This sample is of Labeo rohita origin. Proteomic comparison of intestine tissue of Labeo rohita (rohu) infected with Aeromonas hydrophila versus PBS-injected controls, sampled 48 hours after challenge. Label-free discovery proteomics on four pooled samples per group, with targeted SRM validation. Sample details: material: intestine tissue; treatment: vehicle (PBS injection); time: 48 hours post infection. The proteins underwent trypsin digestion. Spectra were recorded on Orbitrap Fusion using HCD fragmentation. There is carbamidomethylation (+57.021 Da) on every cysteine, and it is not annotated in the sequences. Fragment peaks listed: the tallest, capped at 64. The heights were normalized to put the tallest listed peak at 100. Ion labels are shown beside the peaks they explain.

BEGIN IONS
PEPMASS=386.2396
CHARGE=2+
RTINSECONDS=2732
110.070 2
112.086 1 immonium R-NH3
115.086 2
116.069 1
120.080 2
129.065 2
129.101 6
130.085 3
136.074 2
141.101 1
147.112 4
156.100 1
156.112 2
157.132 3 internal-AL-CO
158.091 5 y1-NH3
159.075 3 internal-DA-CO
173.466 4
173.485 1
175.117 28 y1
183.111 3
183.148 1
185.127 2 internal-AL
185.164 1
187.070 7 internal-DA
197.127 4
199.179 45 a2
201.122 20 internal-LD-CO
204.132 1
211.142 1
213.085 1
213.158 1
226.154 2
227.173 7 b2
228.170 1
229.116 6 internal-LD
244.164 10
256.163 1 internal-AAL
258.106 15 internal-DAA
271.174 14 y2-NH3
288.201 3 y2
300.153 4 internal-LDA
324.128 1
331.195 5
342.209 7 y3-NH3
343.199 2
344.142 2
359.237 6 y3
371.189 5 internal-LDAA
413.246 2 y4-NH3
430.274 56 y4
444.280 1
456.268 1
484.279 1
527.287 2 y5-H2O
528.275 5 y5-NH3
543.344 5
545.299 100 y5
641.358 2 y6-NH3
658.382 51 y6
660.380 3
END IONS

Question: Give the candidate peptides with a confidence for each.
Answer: ILDAALR [99%]

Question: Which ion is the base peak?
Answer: For m/z 545.299, the assignment is y5: the last 5 residues (DAALR), charge 1+.

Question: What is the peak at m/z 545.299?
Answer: The ion observed at m/z 545.299 is y5. It represents the last 5 residues (DAALR), charge 1+.